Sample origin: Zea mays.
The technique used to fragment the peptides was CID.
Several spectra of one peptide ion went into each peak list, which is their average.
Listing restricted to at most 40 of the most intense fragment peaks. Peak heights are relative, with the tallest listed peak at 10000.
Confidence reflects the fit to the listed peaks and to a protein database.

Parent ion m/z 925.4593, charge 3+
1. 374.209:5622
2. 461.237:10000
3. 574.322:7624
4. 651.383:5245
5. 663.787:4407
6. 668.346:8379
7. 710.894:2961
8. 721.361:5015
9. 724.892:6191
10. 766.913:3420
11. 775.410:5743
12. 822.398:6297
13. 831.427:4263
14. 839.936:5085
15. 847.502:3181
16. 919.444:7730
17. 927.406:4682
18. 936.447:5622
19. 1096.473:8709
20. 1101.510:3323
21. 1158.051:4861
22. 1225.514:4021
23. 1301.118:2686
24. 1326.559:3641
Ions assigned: y(4) (461.237), y(9) (1096.473), b(12)(2+) (668.346), p-18(3+) (919.444), y(5) (574.322), y(7) (822.398), b(13)(2+) (724.892), b(14)(2+) (775.410), y(3) (374.209), y(8) (936.447), b(6) (651.383), b(15)(2+) (839.936), y(6) (721.361), y(11)(2+) (663.787), b(15)-17(2+) (831.427), y(10) (1225.514), y(11) (1326.559), b(14)-17(2+) (766.913), b(8) (847.502)
ID: IRPGINPVMIDELTEC[Carbamidomethyl]NTM[Oxidation]LSAQR
Probability: 99%
Explained intensity: 86% | Order not fixed by the main ion series: I1-N6, P7-V8, M9-E12, A22-R24